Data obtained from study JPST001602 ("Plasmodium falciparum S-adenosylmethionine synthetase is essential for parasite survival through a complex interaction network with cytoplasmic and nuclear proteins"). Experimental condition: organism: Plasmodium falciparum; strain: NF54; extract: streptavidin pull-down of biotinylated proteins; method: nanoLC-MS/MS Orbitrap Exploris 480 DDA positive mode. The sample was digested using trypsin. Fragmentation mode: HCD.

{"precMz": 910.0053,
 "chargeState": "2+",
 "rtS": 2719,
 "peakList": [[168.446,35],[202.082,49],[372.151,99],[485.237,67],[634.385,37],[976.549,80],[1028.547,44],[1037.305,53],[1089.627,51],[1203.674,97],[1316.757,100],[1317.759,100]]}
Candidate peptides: {"SNSTILNLDNLNIFLK": "90%"}
PTMs: none | Elemental formula: C81H135N21O26 | Theoretical neutral mass: 1817.9887 Da | Mass error: +4.0 ppm | Matched intensity: 84% | Bonds covered: 6 of 15 | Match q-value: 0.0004 | Precursor neutral mass: 1817.996 Da | Order taken from the database: S1-N2, S3-I5, D9-L11, N12-K16
Ion assignments: 202.082 is b2 | 372.151 is b4-H2O | 485.237 is b5-H2O | 634.385 is y5 | 976.549 is y8 | 1089.627 is y9 | 1203.674 is y10 | 1316.757 is y11 | 1317.759 is y11 isotope